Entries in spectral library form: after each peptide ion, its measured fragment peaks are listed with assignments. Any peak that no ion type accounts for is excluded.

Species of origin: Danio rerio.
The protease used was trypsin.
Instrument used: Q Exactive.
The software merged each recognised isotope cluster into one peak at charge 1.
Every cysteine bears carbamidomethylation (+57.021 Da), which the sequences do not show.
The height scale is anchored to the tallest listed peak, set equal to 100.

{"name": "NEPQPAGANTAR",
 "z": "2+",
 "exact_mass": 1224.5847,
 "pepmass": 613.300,
 "ms2": [[101.0714, 3, "Imm-Q"], [102.0554, 5, "Imm-E"], [158.0922, 1, "y1-NH3"], [175.1190, 3, "y1"], [216.0979, 8, "a2"], [226.0819, 4, "b2-H2O"], [226.1185, 42, "internal-PAG"], [244.0930, 7, "b2"], [434.2249, 2, "y9-H2O^2"], [483.2443, 5, "y10-NH3^2"], [589.3024, 3, "y6"], [660.3363, 3, "y7"], [757.3938, 100, "y8"], [885.4494, 2, "y9"], [982.5044, 34, "y10"]]}
Assignment confidence: almost certain

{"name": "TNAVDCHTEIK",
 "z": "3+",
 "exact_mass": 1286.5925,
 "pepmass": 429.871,
 "ms2": [[102.0554, 9, "Imm-E"], [110.0713, 24, "Imm-H"], [129.1023, 57, "y1-H2O"], [130.0862, 54, "y1-NH3"], [147.1127, 100, "y1"], [199.0703, 9, "b2-NH3"], [216.0972, 21, "b2"], [260.1968, 57, "y2"], [285.1542, 24, "internal-NAV"], [451.7059, 17, "y7^2"], [627.3424, 11, "y5"], [787.3796, 13, "y6"]]}
Assignment confidence: almost certain

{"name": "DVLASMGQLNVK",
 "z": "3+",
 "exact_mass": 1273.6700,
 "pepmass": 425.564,
 "ms2": [[101.0713, 5, "Imm-Q"], [104.0531, 33, "Imm-M"], [129.1022, 9, "y1-H2O"], [130.0861, 7, "y1-NH3"], [147.1127, 14, "y1"], [157.1334, 18, "internal-LA-CO"], [159.0762, 4, "internal-AS"], [185.1283, 15, "internal-LA"], [186.0872, 10, "internal-GQ"], [187.1075, 100, "a2"], [191.0845, 7, "internal-SM-CO"], [215.1024, 30, "b2"], [219.0794, 4, "internal-SM"], [228.1343, 9, "internal-LN"], [246.1808, 9, "y2"], [254.1487, 8, "internal-LAS-H2O"], [272.1593, 8, "internal-LAS"], [299.1712, 2, "internal-GQL"], [327.2014, 2, "internal-LNV"], [328.1862, 16, "b3"], [343.1970, 5, "y3-NH3"], [360.2237, 13, "y3"], [399.2238, 8, "b4"], [413.2144, 2, "internal-GQLN"], [458.2586, 2, "a5"], [468.2452, 5, "b5-H2O"], [473.3080, 22, "y4"], [486.2558, 4, "b5"], [584.3391, 7, "y5-NH3"], [601.3674, 5, "y5"], [641.3607, 12, "y6-NH3"], [658.3868, 34, "y6"], [789.4275, 6, "y7"], [876.4600, 12, "y8"], [947.4951, 4, "y9"]]}
Assignment confidence: almost certain

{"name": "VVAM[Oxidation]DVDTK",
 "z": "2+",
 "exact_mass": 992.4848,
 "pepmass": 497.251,
 "ms2": [[129.1021, 36, "y1-H2O"], [130.0860, 11, "y1-NH3"], [147.1126, 20, "y1"], [171.1490, 100, "a2"], [199.1438, 40, "b2"], [219.0802, 8, "internal-AM[Oxidation]"], [230.1494, 5, "y2-H2O"], [248.1606, 36, "y2"], [263.0688, 5, "internal-M[Oxidation]D"], [334.1037, 8, "internal-AM[Oxidation]D"], [363.1880, 7, "y3"], [433.1762, 5, "internal-VAM[Oxidation]D"], [577.2775, 14, "y5"], [724.3209, 8, "y6"], [731.3531, 47, "y7-CH4SO"], [795.3537, 55, "y7"]]}
Assignment confidence: almost certain

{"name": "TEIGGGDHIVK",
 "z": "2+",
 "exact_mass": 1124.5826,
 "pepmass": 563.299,
 "ms2": [[102.0554, 24, "Imm-E"], [110.0716, 21, "Imm-H"], [129.1021, 53, "y1-H2O"], [130.0865, 28, "y1-NH3"], [147.1125, 58, "y1"], [203.1021, 75, "a2"], [228.1336, 10, "internal-IGG"], [230.0772, 27, "internal-GGD"], [231.0971, 90, "b2"], [630.2834, 100, "b7"], [725.3879, 17, "y7"], [782.4116, 36, "y8"], [895.5031, 33, "y9"]]}
Assignment confidence: almost certain